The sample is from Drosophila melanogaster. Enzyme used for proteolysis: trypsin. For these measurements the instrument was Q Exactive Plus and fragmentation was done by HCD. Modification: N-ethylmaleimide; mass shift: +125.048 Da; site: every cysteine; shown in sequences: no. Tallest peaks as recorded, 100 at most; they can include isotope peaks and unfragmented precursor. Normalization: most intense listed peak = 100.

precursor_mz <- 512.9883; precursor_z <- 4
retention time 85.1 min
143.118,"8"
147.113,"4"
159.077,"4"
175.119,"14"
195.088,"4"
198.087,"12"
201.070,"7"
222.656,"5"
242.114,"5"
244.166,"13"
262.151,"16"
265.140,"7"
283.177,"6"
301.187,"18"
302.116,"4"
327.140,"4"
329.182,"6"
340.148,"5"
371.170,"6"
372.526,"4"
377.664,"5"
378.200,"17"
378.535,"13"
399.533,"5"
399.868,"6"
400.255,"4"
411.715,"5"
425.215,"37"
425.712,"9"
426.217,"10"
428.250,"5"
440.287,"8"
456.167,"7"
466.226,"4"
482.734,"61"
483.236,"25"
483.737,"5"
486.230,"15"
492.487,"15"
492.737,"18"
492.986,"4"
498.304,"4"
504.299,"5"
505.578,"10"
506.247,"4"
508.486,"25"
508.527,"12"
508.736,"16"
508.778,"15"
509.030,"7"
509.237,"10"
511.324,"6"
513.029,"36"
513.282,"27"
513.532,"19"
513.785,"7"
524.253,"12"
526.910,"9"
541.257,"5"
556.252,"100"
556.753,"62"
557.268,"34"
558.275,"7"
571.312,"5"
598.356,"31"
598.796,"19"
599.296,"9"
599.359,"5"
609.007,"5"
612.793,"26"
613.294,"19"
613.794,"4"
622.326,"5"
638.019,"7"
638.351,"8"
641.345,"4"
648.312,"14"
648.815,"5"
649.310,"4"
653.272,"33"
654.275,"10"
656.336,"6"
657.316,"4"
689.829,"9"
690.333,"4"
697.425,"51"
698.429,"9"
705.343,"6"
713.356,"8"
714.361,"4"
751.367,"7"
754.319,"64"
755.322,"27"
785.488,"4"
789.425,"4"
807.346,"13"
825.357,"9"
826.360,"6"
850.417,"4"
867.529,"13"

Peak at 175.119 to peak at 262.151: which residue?
The residue matching the gap of 87.032 is serine (S), residue mass 87.032.

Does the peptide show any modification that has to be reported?
Yes, this peptide carries oxidation on M10.

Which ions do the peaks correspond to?
y1 +R (175.12), y2 +S (262.15), y3 +Y (425.22), y4 +C (653.27), y4^2 (327.14), y5 +T (754.32), y5^2 (377.66), y6 +A (825.36), b4 (486.23), b5 +A (557.27), b6 +V (656.34), b7 +G (713.36), b8 +H (850.42), b9^2 +N (482.73), b10^2 +M[Oxidation] (556.25), b10^3 (371.17), b11^2 +I (612.79), b12^2 +A (648.31), b13^3 +T (466.23), y6-18 (807.35), b13-18^2 (689.83), precursor-18^4 (508.49), precursor-17^4 (508.74), internal-GH (195.09), internal-GHNM[Oxidation] (456.17), y3 13C (426.22), b9^2 13C (483.24), b9^2 13C2 (483.74), b10^2 13C (556.75), b5 13C (558.28), b11^2 13C (613.29), b11^2 13C2 (613.79), b12^2 13C (648.82), y4 13C (654.28), b13-18^2 13C (690.33), b7 13C (714.36), y5 13C (755.32), y6 13C (826.36)

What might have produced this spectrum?
VRDDAVGHNM[Oxidation]IATCYSR, probability 99%

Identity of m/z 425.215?
m/z: 425.215 | Ion: y3 | Description: the last 3 residues (YSR), charge 1+

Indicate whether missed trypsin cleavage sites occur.
n = 1; after R2.

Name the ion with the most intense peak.
The m/z 556.252 peak is b10^2, meaning the first 10 residues (VRDDAVGHNM), charge 2+.